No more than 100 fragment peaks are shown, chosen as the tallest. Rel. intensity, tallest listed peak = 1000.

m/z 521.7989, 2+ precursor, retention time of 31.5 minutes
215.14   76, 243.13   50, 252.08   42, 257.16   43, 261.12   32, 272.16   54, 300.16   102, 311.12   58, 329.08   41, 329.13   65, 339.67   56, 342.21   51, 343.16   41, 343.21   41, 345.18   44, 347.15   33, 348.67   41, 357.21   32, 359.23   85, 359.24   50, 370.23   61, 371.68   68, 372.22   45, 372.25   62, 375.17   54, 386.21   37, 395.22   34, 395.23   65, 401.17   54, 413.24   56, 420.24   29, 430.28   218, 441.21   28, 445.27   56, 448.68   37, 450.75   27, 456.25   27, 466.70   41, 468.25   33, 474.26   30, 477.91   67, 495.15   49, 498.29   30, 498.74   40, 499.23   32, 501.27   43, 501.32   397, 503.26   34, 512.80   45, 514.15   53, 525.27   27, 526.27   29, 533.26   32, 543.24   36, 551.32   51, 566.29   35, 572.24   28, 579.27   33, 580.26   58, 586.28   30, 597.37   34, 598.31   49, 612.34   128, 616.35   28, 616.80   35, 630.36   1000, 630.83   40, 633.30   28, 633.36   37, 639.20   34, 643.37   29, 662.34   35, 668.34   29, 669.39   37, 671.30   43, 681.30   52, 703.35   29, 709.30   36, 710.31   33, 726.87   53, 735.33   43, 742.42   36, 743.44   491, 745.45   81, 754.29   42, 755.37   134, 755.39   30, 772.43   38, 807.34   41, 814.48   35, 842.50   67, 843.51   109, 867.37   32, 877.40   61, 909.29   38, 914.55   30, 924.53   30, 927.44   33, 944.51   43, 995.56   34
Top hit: EAVIEAAALR, probability 99%
Modified residues: none; Chemical formula: C45H79N13O15; Calculated mass: 1041.5819 Da; Matched intensity: 46%; Bonds covered: 7 of 9; Taxon: Caulobacter vibrioides; Measured neutral mass: 1041.583 Da; Order not fixed by the main ion series: E1-A2, L9-R10
Marked peaks:
- 215.14: int IE-28
- 243.13: int IE
- 272.16: a_3
- 300.16: b_3
- 342.21: y_3-17
- 343.16: int EAAA
- 359.24: y_3
- 372.22: y_7^2
- 395.23: b_4-18
- 413.24: b_4
- 430.28: y_4
- 501.32: y_5
- 512.80: parent-18^2
- 612.34: y_6-18
- 630.36: y_6
- 743.44: y_7
- 755.39: b_8
- 842.50: y_8

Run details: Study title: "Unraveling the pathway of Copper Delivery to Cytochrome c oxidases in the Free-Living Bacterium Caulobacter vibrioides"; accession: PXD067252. The material is from Caulobacter vibrioides NA1000. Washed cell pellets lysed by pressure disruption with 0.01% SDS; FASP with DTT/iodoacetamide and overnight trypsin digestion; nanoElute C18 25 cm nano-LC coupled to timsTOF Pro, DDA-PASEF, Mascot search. Experimental condition: strain: NA1000; material: whole cells. The digestion used trypsin. Instrument for these spectra: timsTOF Pro.